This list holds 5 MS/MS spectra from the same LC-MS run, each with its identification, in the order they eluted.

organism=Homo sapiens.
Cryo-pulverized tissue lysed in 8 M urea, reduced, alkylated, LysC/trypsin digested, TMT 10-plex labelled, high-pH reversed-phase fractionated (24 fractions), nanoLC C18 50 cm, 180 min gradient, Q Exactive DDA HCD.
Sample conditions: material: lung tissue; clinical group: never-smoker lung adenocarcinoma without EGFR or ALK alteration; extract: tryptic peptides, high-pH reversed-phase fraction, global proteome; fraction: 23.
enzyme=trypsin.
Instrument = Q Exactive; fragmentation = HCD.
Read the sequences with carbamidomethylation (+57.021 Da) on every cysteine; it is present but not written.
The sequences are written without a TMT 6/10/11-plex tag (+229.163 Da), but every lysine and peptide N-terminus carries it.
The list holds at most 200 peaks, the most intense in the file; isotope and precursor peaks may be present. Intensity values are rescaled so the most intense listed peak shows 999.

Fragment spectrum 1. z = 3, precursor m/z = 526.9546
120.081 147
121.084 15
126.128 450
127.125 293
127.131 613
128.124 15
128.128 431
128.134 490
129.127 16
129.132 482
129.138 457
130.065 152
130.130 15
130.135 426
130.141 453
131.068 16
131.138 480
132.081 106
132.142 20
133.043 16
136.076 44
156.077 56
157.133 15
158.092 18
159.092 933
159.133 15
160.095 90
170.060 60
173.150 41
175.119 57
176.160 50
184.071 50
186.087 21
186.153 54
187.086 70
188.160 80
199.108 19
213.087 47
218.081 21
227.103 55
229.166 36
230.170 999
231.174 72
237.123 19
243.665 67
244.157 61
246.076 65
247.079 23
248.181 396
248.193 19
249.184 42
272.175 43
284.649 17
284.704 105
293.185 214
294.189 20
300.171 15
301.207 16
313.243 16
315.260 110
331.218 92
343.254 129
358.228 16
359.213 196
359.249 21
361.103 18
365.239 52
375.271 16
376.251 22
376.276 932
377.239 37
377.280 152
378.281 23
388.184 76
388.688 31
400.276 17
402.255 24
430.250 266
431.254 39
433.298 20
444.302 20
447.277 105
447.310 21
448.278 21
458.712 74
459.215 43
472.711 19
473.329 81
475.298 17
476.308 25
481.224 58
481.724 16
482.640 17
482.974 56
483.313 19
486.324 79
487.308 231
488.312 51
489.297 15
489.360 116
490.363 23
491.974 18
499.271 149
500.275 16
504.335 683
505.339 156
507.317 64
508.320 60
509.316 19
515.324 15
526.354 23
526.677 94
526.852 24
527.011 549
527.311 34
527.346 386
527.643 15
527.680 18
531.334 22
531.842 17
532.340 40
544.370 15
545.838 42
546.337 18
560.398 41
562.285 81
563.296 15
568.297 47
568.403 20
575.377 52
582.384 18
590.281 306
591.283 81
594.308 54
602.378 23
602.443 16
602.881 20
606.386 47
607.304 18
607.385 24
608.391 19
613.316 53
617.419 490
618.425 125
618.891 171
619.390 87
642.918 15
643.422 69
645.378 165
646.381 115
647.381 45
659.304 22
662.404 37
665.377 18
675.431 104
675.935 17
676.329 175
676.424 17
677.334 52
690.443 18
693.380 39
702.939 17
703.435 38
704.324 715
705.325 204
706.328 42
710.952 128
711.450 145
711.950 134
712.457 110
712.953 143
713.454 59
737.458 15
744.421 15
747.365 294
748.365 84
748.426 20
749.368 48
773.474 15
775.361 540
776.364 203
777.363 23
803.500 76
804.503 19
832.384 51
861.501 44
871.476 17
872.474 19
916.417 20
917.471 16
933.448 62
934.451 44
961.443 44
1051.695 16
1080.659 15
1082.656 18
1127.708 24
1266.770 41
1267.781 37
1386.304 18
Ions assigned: y1 (376.276), y2 (504.335), y3 (617.419), y4 (803.500), y4^2+ (402.255), b1 (359.213), b2 (430.250), b3 (590.281), b4 (704.324), b5 (775.361), b6 (961.443), y1-NH3 (359.249), y2-H2O (486.324), y2-NH3 (487.308), y2-NH3^2+ (244.157), a1 (331.218), a3 (562.285), a4 (676.329), a5 (747.365), a6 (933.448), int. NA-CO (158.092), int. NA (186.087), int. WL-CO (272.175), int. WL (300.171), int. AWLQ (499.271), imm C(cam) (133.043), imm W (159.092), intact tag (230.170), reporter ion (126.128), reporter ion (127.125), reporter ion (127.131), reporter ion (128.124), reporter ion (128.128), reporter ion (128.134), reporter ion (129.127), reporter ion (129.132), reporter ion (129.138), reporter ion (130.130), reporter ion (130.135), reporter ion (130.141), reporter ion (131.138), reporter ion isotope (132.142), imm W isotope (160.095), intact tag isotope (231.174), y1 isotope (377.280), y1 2nd isotope (378.281), b2 isotope (431.254), y2-NH3 isotope (488.312), int. AWLQ isotope (500.275), y2 isotope (505.339), b3 isotope (591.283), y3 isotope (618.425), a4 isotope (677.334), b4 isotope (705.325), b4 2nd isotope (706.328), a5 isotope (748.365), a5 2nd isotope (749.368), b5 isotope (776.364), b5 2nd isotope (777.363), y4 isotope (804.503), a6 isotope (934.451)
Matches: {"EACNAWLQK via the M+1 peak": 0.99}

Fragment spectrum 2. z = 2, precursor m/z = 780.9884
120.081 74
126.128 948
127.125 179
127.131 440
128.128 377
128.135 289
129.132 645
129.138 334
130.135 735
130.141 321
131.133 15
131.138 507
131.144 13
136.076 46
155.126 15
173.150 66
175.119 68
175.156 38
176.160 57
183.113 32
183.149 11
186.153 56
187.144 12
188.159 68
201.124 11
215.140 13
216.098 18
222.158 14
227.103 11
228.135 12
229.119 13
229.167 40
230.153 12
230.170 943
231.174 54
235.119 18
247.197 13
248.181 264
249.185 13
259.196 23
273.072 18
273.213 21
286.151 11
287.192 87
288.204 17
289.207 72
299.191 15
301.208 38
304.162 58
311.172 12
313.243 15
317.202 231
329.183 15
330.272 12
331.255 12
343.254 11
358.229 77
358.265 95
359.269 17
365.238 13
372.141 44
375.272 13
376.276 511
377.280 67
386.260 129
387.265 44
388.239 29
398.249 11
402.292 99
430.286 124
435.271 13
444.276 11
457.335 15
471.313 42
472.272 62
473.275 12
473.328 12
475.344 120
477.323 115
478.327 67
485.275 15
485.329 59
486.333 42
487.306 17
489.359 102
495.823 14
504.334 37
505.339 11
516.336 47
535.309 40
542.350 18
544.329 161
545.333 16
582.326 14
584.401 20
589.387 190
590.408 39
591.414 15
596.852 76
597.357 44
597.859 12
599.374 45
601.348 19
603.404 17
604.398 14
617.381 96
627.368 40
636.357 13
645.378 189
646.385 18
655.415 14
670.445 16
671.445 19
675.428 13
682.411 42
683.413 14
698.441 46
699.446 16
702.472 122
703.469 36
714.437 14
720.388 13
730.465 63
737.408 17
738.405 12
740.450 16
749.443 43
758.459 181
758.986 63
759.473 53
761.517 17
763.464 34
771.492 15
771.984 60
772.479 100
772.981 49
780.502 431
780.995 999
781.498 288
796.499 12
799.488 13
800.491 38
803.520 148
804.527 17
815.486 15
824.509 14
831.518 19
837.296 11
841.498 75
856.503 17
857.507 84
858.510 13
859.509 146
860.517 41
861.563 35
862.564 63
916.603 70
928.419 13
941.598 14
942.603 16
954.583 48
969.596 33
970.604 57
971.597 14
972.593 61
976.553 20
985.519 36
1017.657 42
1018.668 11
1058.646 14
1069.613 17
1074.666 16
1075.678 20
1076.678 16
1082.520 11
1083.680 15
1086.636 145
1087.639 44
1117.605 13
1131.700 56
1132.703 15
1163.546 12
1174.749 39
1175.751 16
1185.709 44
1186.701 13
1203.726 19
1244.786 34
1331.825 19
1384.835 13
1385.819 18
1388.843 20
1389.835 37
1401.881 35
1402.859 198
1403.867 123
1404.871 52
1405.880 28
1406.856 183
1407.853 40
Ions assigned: y1 (376.276), y2 (475.344), y3 (589.387), y4 (702.472), y5 (803.520), y6 (916.603), y7 (1017.657), y8 (1131.700), y9 (1244.786), b1 (317.202), b2 (430.286), b3 (544.329), b4 (645.378), b5 (758.459), b6 (859.509), b7 (972.593), b8 (1086.636), b9 (1185.709), y1-H2O (358.265), y2-H2O (457.335), b4-H2O (627.368), b5-H2O (740.450), b6-H2O (841.498), b7-H2O (954.583), b8-NH3 (1069.613), a1 (289.207), a2 (402.292), a3 (516.336), a4 (617.381), a5 (730.465), a6 (831.518), a8 (1058.646), parent-H2O^2+ (771.984), parent-NH3^2+ (772.479), parent^2+ (780.995), int. TL-CO (187.144), int. TL (215.140), int. NT (216.098), int. LN (228.135), int. LNT-H2O (311.172), int. LNT (329.183), intact tag (230.170), reporter ion (126.128), reporter ion (127.125), reporter ion (127.131), reporter ion (128.128), reporter ion (128.135), reporter ion (129.132), reporter ion (129.138), reporter ion (130.135), reporter ion (130.141), reporter ion (131.133), reporter ion (131.138), reporter ion (131.144), intact tag isotope (231.174), y1-H2O isotope (359.269), y1 isotope (377.280), b3 isotope (545.333), b4 isotope (646.385), y4 isotope (703.469), parent-NH3^2+ isotope (772.981), parent^2+ isotope (781.498), y5 isotope (804.527), b6 isotope (860.517), y7 isotope (1018.668), b8 isotope (1087.639), y8 isotope (1132.703)
Matches: {"SLNTLTLNVK": 0.99}

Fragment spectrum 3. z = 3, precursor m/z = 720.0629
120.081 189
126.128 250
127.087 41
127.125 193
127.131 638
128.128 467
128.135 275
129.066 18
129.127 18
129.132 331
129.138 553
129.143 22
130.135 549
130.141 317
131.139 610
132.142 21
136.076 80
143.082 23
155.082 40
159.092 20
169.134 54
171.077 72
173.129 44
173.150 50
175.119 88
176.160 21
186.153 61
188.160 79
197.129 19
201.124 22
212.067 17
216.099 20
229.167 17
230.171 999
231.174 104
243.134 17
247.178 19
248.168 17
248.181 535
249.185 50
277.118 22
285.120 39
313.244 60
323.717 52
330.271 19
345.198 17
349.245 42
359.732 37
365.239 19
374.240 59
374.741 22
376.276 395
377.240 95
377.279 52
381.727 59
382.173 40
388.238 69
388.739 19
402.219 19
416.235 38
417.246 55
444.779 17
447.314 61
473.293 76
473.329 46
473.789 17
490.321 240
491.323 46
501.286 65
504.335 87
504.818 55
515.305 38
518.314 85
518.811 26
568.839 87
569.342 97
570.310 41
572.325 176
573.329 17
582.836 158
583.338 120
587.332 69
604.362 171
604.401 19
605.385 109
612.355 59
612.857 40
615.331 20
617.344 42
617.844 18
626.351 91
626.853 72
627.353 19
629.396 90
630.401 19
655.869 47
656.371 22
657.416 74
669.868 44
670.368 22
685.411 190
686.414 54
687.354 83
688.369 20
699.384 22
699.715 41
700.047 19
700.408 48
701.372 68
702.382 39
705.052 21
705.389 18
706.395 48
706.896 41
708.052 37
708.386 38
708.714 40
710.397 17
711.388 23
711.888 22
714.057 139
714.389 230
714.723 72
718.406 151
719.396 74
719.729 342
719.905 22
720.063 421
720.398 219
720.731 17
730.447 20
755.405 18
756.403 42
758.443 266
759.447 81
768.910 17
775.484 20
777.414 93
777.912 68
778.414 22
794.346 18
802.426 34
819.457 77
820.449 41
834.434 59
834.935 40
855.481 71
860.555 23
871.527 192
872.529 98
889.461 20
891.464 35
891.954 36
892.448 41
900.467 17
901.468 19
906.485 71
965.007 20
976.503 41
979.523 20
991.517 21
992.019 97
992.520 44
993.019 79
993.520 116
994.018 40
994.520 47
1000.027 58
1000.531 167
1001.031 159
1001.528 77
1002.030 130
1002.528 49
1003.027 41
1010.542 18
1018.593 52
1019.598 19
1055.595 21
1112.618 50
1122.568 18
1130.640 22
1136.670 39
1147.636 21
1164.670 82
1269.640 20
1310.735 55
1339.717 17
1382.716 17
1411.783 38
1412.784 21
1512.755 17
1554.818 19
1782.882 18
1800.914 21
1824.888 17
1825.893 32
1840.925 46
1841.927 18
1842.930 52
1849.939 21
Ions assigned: y1 (376.276), y3 (604.362), y4 (718.406), y5 (819.457), y6 (906.485), y7 (993.520), y8 (1122.568), y9 (1269.640), y10 (1382.716), b1 (377.240), b2 (490.321), b3^2+ (323.717), b4^2+ (388.238), b5^2+ (444.779), b6^2+ (518.314), b7 (1164.670), b7^2+ (582.836), b8^2+ (626.351), b9^2+ (669.868), b11^2+ (777.414), b12^2+ (834.434), b13^2+ (891.464), y2-NH3 (473.293), y3-NH3 (587.332), y5-NH3 (802.426), y6-NH3 (889.461), b3-NH3 (629.396), b4-NH3 (758.443), b5-NH3 (871.527), b6-NH3 (1018.593), b7-NH3 (1147.636), b8-H2O^2+ (617.344), b10-H2O^2+ (711.388), a1 (349.245), a7 (1136.670), parent-NH3^3+ (714.057), parent^3+ (719.729), imm F (120.081), intact tag (230.171), reporter ion (126.128), reporter ion (127.125), reporter ion (127.131), reporter ion (128.128), reporter ion (128.135), reporter ion (129.127), reporter ion (129.132), reporter ion (129.138), reporter ion (129.143), reporter ion (130.135), reporter ion (130.141), reporter ion (131.139), reporter ion isotope (132.142), intact tag isotope (231.174), y1 isotope (377.279), b4^2+ isotope (388.739), b2 isotope (491.323), b6^2+ isotope (518.811), b7^2+ isotope (583.338), b8-H2O^2+ isotope (617.844), b8^2+ isotope (626.853), b8^2+ 2nd isotope (627.353), b3-NH3 isotope (630.401), b9^2+ isotope (670.368), b10-H2O^2+ isotope (711.888), parent-NH3^3+ isotope (714.389), parent-NH3^3+ 2nd isotope (714.723), parent^3+ isotope (720.063), parent^3+ 2nd isotope (720.398), parent^3+ 3rd isotope (720.731), b4-NH3 isotope (759.447), b11^2+ isotope (777.912), b11^2+ 2nd isotope (778.414), b12^2+ isotope (834.935), b5-NH3 isotope (872.529), y7 isotope (994.520), b6-NH3 isotope (1019.598)
Matches: {"FIRELFESSTNNNK via the M+1 peak": 0.99}

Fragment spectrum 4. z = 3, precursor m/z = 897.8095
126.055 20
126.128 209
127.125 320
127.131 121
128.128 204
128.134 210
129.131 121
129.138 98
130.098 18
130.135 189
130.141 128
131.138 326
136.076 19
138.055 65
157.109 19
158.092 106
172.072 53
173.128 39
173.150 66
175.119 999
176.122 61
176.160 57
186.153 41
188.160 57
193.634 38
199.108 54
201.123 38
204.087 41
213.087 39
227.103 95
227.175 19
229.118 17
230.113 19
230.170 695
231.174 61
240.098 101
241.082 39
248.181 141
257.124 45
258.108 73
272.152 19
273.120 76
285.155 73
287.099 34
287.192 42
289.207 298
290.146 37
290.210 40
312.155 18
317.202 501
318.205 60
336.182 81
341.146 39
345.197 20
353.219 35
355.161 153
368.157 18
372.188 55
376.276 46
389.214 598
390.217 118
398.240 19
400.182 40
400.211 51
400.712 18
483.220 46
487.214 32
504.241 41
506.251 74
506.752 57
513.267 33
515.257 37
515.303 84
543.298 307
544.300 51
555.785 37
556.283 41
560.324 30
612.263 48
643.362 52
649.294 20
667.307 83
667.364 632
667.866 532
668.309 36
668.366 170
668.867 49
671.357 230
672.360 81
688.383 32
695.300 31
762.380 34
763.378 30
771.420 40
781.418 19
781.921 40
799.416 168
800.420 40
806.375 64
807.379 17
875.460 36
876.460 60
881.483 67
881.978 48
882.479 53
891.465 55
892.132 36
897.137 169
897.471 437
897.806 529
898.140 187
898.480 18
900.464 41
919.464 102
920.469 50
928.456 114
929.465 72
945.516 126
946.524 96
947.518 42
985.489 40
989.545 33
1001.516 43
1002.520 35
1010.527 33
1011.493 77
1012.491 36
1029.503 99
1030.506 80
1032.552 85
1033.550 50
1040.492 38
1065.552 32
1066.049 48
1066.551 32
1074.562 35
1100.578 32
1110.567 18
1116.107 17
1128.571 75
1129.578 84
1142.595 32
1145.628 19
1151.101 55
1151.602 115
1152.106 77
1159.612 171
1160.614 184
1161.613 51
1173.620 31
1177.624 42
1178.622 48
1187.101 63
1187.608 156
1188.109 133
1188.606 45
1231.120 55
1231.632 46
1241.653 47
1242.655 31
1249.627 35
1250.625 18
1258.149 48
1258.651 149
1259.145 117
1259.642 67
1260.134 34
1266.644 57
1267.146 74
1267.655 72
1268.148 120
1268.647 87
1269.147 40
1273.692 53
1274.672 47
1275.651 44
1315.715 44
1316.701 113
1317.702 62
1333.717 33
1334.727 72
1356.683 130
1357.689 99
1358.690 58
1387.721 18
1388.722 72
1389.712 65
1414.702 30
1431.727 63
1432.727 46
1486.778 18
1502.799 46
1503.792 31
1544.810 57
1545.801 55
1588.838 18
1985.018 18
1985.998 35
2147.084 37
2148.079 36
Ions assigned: y1 (175.119), y2 (290.146), y3 (389.214), y4 (504.241), y5 (667.307), y11 (1333.717), y11^2+ (667.364), y13^2+ (781.418), y15^2+ (881.483), y20^2+ (1187.101), b1 (317.202), b3 (543.298), b4 (671.357), b5 (799.416), b6 (928.456), b7 (1029.503), b8 (1128.571), b9 (1241.653), b10 (1356.683), b18^2+ (1151.101), b20^2+ (1258.149), y1-H2O (157.109), y1-NH3 (158.092), y2-NH3 (273.120), y3-NH3 (372.188), y4-NH3 (487.214), y5-H2O (649.294), y6-NH3 (806.375), y7-NH3 (919.464), y8-NH3 (1032.552), y9-NH3 (1145.628), y11-H2O (1315.715), y11-NH3 (1316.701), y12-NH3 (1431.727), y13-NH3 (1544.810), y17-NH3^2+ (1001.516), y18-NH3^2+ (1065.552), y19-H2O^2+ (1129.578), b7-H2O (1011.493), b8-H2O (1110.567), b18-NH3^2+ (1142.595), b20-NH3^2+ (1249.627), a1 (289.207), a3 (515.303), a4 (643.362), a5 (771.420), a6 (900.464), a8 (1100.578), parent-NH3^3+ (891.465), parent^3+ (897.137), int. GN (172.072), int. TV-CO (173.128), int. PE-CO (199.108), int. TV (201.123), int. PE (227.103), int. LI (227.175), int. LD (229.118), int. EQ-CO (230.113), int. EQ-H2O (240.098), int. QQ (257.124), int. EQ (258.108), int. GNL (285.155), int. DGN (287.099), int. PEQ (355.161), int. GNLI (398.240), int. LDGN (400.182), int. PEQQ (483.220), int. PEQQE (612.263), imm Y (136.076), intact tag (230.170), reporter ion (126.128), reporter ion (127.125), reporter ion (127.131), reporter ion (128.128), reporter ion (128.134), reporter ion (129.131), reporter ion (129.138), reporter ion (130.135), reporter ion (130.141), reporter ion (131.138), y1 isotope (176.122), intact tag isotope (231.174), a1 isotope (290.210), b1 isotope (318.205), y3 isotope (390.217), b3 isotope (544.300), y11^2+ isotope (667.866), y5 isotope (668.309), y11^2+ 2nd isotope (668.366), y11^2+ 3rd isotope (668.867), b4 isotope (672.360), y13^2+ isotope (781.921), b5 isotope (800.420), y6-NH3 isotope (807.379), y15^2+ isotope (881.978), y15^2+ 2nd isotope (882.479), parent^3+ isotope (897.471), parent^3+ 2nd isotope (897.806), parent^3+ 3rd isotope (898.140), y7-NH3 isotope (920.469), b6 isotope (929.465), b7-H2O isotope (1012.491), b7 isotope (1030.506), y8-NH3 isotope (1033.550), y18-NH3^2+ isotope (1066.049), y18-NH3^2+ 2nd isotope (1066.551), b18^2+ isotope (1151.602), b18^2+ 2nd isotope (1152.106), y20^2+ isotope (1187.608), y20^2+ 2nd isotope (1188.109), y20^2+ 3rd isotope (1188.606), b9 isotope (1242.655), b20^2+ isotope (1258.651), b20^2+ 2nd isotope (1259.145), b20^2+ 3rd isotope (1259.642), y11-NH3 isotope (1317.702), y11 isotope (1334.727), b10 isotope (1357.689), b10 2nd isotope (1358.690), y12-NH3 isotope (1432.727), y13-NH3 isotope (1545.801)
Matches: {"SPEQQETVLDGNLIIRYDVDR via the M+2 peak": 0.99}

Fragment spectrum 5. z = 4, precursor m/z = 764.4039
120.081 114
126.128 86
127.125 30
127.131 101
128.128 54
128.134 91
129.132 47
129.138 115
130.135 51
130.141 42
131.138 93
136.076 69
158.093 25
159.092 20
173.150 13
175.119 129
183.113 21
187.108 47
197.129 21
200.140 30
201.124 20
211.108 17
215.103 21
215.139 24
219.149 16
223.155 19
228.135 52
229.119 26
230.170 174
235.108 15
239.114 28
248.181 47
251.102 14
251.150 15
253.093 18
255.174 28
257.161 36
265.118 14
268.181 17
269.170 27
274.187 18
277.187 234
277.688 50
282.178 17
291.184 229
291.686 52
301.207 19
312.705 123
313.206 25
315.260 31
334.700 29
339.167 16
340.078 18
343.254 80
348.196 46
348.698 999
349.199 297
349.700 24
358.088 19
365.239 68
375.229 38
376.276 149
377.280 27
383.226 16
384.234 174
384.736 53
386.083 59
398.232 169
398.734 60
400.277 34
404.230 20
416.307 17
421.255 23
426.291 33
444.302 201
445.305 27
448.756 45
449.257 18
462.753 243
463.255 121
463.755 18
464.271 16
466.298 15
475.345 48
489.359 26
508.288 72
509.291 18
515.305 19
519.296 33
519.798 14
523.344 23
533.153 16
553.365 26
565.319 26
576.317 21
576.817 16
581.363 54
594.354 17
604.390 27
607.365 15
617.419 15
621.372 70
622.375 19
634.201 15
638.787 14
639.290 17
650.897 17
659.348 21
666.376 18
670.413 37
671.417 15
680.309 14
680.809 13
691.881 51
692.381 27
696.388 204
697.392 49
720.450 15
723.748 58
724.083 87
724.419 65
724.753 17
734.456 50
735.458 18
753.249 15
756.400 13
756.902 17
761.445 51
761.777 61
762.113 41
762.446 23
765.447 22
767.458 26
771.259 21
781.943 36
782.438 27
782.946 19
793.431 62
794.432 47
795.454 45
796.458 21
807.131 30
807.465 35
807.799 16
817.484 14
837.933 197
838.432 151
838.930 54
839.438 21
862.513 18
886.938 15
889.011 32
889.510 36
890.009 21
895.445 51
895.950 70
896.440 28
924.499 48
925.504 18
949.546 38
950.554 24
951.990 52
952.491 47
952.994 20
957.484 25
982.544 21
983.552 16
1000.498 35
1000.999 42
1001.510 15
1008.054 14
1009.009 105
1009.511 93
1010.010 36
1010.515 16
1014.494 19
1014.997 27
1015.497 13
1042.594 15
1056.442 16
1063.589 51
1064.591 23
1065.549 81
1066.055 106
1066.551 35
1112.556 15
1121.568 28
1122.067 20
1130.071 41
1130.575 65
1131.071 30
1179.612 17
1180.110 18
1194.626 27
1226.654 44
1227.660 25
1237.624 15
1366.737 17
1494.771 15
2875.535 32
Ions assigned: y1 (175.119), y2 (274.187), y3 (421.255), y4 (508.288), y5 (621.372), y6 (734.456), y7 (862.513), y8 (949.546), y9 (1063.589), y10 (1226.654), y11^2+ (691.881), y12^2+ (756.400), y13^2+ (837.933), y14^2+ (895.445), y15^2+ (951.990), y16^2+ (1009.009), y17^2+ (1065.549), y18^2+ (1130.071), y19^2+ (1179.612), b1 (343.254), b2 (444.302), b3 (581.363), b3^2+ (291.184), b4 (696.388), b4^2+ (348.698), b5 (795.454), b5^2+ (398.232), b6 (924.499), b6^2+ (462.753), b7^2+ (519.296), b8^2+ (576.317), y1-NH3 (158.093), y2-NH3 (257.161), y3-NH3 (404.230), y12-NH3 (1494.771), y14-NH3^2+ (886.938), y16-NH3^2+ (1000.498), y18-NH3^2+ (1121.568), b2-H2O (426.291), b3-H2O^2+ (282.178), a1 (315.260), a2 (416.307), a3 (553.365), a5 (767.458), int. LS-H2O (183.113), int. DV-CO (187.108), int. LN-CO (200.140), int. LS (201.124), int. VE-H2O (211.108), int. DV (215.103), int. LN (228.135), int. VE (229.119), int. SF (235.108), int. TH (239.114), int. HD (253.093), imm F (120.081), imm Y (136.076), intact tag (230.170), reporter ion (126.128), reporter ion (127.125), reporter ion (127.131), reporter ion (128.128), reporter ion (128.134), reporter ion (129.132), reporter ion (129.138), reporter ion (130.135), reporter ion (130.141), reporter ion (131.138), b3^2+ isotope (291.686), b4^2+ isotope (349.199), b4^2+ 2nd isotope (349.700), b5^2+ isotope (398.734), b2 isotope (445.305), b6^2+ isotope (463.255), b6^2+ 2nd isotope (463.755), y4 isotope (509.291), b7^2+ isotope (519.798), b8^2+ isotope (576.817), y5 isotope (622.375), y11^2+ isotope (692.381), b4 isotope (697.392), y6 isotope (735.458), y12^2+ isotope (756.902), b5 isotope (796.458), y13^2+ isotope (838.432), y13^2+ 2nd isotope (838.930), y13^2+ 3rd isotope (839.438), y14^2+ isotope (895.950), b6 isotope (925.504), y8 isotope (950.554), y15^2+ isotope (952.491), y15^2+ 2nd isotope (952.994), y16-NH3^2+ isotope (1000.999), y16^2+ isotope (1009.511), y16^2+ 2nd isotope (1010.010), y16^2+ 3rd isotope (1010.515), y9 isotope (1064.591), y17^2+ isotope (1066.055), y17^2+ 2nd isotope (1066.551), y18-NH3^2+ isotope (1122.067), y18^2+ isotope (1130.575), y18^2+ 2nd isotope (1131.071), y19^2+ isotope (1180.110), y10 isotope (1227.660)
Matches: {"LTHDVELNLDYERYNSQLLSFVR via the M+1 peak": 0.99}